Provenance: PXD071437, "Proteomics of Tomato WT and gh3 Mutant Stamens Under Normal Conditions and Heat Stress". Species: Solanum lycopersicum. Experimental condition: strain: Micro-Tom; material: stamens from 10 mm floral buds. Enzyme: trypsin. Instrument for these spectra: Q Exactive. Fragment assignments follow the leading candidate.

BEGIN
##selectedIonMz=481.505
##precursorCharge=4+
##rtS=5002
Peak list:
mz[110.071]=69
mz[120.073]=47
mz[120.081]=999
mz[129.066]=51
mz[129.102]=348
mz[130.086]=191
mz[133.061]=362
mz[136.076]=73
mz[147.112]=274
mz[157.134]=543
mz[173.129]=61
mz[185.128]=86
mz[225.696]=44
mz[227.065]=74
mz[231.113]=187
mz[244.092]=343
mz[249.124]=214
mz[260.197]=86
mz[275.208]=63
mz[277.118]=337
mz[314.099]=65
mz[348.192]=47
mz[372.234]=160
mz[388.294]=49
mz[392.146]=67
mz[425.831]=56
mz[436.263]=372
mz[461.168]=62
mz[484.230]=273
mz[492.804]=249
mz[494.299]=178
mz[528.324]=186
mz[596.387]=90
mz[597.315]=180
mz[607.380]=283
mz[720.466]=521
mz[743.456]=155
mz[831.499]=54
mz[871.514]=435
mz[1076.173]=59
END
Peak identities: y1 +K (147.112), y2 +K (275.208), y3 +L (388.294), y5 +HA (596.387), y6 +F (743.456), y6²⁺ (372.234), y8 +GA (871.514), y8²⁺ (436.263), y9²⁺ +I (492.804), y10²⁺ +A (528.324), b2 +EF (277.118), y1-H2O (129.102), y1-NH3 (130.086), a2 (249.124), internal GA (129.066), internal IA-CO (157.134), internal IA (185.128), internal FED (392.146), imm. H (110.071), imm. F (120.081)
Candidate: EFFEDSIAIGAFHALKK - very high
Modified residues: none | Elemental formula: C91H135N21O25 | Cleavages seen: 9 of 16 | Protein match: Uncharacterized protein (A0A3Q7HZF2) | Residues: 185-201 | Neutral mass: 1921.991 Da | Residues the ladder does not order: E1-F2, F3-I7, G10-A11, H13-A14